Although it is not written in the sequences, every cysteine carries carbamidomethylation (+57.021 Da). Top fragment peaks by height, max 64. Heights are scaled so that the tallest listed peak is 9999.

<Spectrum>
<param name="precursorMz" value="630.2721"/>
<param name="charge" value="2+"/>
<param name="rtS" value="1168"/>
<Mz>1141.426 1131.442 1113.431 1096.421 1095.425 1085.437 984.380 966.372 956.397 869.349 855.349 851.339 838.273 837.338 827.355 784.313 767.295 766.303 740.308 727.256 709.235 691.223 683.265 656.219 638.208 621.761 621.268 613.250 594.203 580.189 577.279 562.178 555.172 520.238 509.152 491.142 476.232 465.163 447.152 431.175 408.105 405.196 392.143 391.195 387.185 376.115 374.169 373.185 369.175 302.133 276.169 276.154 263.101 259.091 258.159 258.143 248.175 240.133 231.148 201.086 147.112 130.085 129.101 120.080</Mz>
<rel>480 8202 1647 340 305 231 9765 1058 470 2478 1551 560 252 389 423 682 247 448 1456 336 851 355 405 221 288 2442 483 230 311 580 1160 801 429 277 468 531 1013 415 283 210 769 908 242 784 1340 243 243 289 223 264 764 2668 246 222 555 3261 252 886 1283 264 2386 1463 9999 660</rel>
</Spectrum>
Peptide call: KFDEM[Dioxidation]TAEEK, 90%
Theoretical neutral mass: 1258.5387 Da
Share of listed intensity explained: 75%
Protein: Aminopeptidase (Fjoh_1152, A5FKT5)
Residues: 294-303
Taxon: Flavobacterium johnsoniae
Neutral mass: 1258.530 Da
Fragment ions: 129.10 [y1-H2O]; 1131.44 [y9]; 258.14 [y2-H2O]; 276.15 [y2]; 869.35 [y7]; 621.76 [p-NH3++]; 147.11 [y1]; 1113.43 [b9]; 855.35 [b7]; 130.09 [y1-NH3]; 740.31 [y6]; 387.19 [y3-H2O]; 577.28 [y5]; 966.37 [b8-H2O]; 476.23 [y4]; 405.20 [y3]; 391.20 [b3]; 408.11 [DEM[Dioxidation] internal]; 276.17 [b2]; 784.31 [b6]; 120.08 [immonium F]; 851.34 [y7-H2O]; 258.16 [b2-H2O]; 621.27 [p-H2O++]; 509.15 [DEM[Dioxidation]T internal]; 766.30 [b6-H2O]; 555.17 [FDEM[Dioxidation] internal]; 827.36 [a7]; 465.16 [EM[Dioxidation]TA internal]; 683.27 [b5]; 837.34 [b7-H2O]; 1096.42 [b9-H2O isotope]; 1095.43 [b9-H2O]; 373.19 [b3-H2O]; 520.24 [b4]; 201.09 [AE internal]; 302.13 [TAE internal]; 248.18 [a2]; 263.10 [FD internal]; 374.17 [b3-NH3]; 392.14 [FDE internal]; 1085.44 [a9]; 259.09 [EE internal]; 431.18 [TAEE internal]

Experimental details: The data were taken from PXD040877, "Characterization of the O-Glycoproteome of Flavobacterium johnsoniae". The sample was prepared from Flavobacterium johnsoniae UW101. Conditions of this sample: strain: UW101; material: soluble fraction; extract: SDS-PAGE gel bands, trypsin digest. The digestion used trypsin. Acquired on Orbitrap Fusion Lumos.